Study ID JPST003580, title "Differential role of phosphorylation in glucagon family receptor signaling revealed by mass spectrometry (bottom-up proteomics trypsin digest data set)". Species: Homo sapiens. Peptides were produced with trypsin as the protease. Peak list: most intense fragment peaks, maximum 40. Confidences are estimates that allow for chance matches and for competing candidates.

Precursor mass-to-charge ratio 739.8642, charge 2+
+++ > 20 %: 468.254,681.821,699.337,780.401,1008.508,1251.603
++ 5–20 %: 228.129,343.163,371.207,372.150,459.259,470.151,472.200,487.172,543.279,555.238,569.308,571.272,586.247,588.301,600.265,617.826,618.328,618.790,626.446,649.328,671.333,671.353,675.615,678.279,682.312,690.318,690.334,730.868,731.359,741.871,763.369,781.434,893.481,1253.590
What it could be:
#1 VQDQDLPNTPHSK [99%]
Modified residues: none
Chemical formula: C62H99N19O23
Monoisotopic mass: 1477.7161 Da
Error: -1.5 ppm
Explained intensity: 67%
Cleavages seen: 9 of 12
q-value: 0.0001
Protein: Desmocollin-1 (DSC1, Q08554)
Position in protein: 377-389
Residues the ladder does not order: P7-N8, H11-K13
Ions assigned: b3 (343.163), y3 (371.207), internal QDQ (372.150), y4 (468.254), y5 (569.308), b5 (586.247), a6 (671.333), y12-NH3++ (681.821), b6-NH3 (682.312), y12++ (690.334), b6 (699.337), prec-H2O++ (730.868), prec-NH3++ (731.359), y7-NH3 (763.369), y7 (780.401), y8 (893.481), y9 (1008.508), y11 (1251.603)